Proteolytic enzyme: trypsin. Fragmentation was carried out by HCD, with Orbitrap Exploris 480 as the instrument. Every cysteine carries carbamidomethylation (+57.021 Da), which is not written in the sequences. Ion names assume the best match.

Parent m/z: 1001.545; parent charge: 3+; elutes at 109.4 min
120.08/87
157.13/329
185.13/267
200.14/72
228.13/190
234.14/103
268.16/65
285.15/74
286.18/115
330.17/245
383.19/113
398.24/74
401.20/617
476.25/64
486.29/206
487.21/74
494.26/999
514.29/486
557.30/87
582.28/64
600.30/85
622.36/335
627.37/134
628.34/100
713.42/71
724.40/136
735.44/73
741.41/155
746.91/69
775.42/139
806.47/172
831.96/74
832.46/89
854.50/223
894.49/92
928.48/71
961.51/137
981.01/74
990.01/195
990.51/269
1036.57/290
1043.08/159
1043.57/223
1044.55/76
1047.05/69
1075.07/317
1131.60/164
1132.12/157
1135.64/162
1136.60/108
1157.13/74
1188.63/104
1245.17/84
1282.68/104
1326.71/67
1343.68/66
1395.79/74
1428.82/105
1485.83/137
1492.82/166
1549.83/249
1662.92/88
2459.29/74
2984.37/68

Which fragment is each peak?
  157.13 a2
  185.13 b2
  200.14 int IN-CO
  228.13 int IN
  234.14 y2
  268.16 b3-H2O
  285.15 int NIG
  286.18 b3
  330.17 int ITD
  383.19 b4-H2O
  398.24 int INIG
  401.20 b4
  476.25 y4-H2O
  486.29 a5
  494.26 y4
  514.29 b5
  622.36 y5
  627.37 b6
  713.42 a7
  724.40 b7-NH3
  735.44 y6
  741.41 b7
  746.91 y13 2+
  775.42 y14 2+
  806.47 y7
  831.96 y15 2+
  832.46 y15 2+ M+1
  854.50 b8
  894.49 b9-NH3
  961.51 y18 2+
  981.01 y19-H2O 2+
  990.01 y19 2+
  990.51 y19 2+ M+1
  1036.57 y9
  1075.07 y21 2+
  1131.60 y22 2+
  1135.64 y10
  1188.63 y23 2+
  1245.17 y24 2+
  1282.68 y11
  1428.82 y13-CH4SO
  1485.83 y14-CH4SO
  1492.82 y13
  1549.83 y14
  1662.92 y15

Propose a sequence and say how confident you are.
AITDIINIGIGGSDLGPLM(ox)VTEALKPYSK
How sure: firm

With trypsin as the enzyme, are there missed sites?
No site was missed.

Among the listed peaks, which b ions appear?
b2, b3, b4, b5, b6, b7 and b8.